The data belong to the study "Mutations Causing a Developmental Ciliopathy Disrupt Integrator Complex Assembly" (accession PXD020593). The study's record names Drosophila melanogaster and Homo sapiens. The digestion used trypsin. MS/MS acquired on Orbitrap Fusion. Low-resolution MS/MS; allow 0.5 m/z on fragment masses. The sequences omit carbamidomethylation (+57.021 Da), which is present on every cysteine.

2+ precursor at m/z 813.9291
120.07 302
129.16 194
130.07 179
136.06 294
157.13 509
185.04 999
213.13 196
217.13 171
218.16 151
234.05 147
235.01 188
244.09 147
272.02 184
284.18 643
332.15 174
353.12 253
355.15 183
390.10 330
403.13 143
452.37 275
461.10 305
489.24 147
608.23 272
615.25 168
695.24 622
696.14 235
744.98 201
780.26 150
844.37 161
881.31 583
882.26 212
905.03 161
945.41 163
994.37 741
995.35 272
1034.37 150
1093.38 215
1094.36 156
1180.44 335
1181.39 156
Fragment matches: 390.10 y_4, 461.10 y_5 +A, 608.23 y_6 +F, 695.24 y_7 +S, 881.31 y_8 +W, 994.37 y_9 +L, 1093.38 y_10 +V, 1180.44 y_11 +S, 185.04 b_2 +AL, 284.18 b_3 +V, 615.25 b_6-18, 157.13 a_2, 120.07 F immonium, 136.06 Y immonium, 696.14 y_7 M+1, 882.26 y_8 M+1, 995.35 y_9 M+1, 1094.36 y_10 M+1, 1181.39 y_11 M+1
Peptide: ALVYSVLWSFAGDAK
Match probability: 0.99
Molecular formula: C78H115N17O21
Calculated mass: 1625.8453 Da
Share of listed intensity explained: 66%
Bond coverage: 10 of 14
From protein: Dynein heavy chain, cytoplasmic (Dhc64C, P37276)
Protein positions: 2478-2492
Protein's organism: Drosophila melanogaster
Order not fixed by the main ion series: A1-L2, G12-K15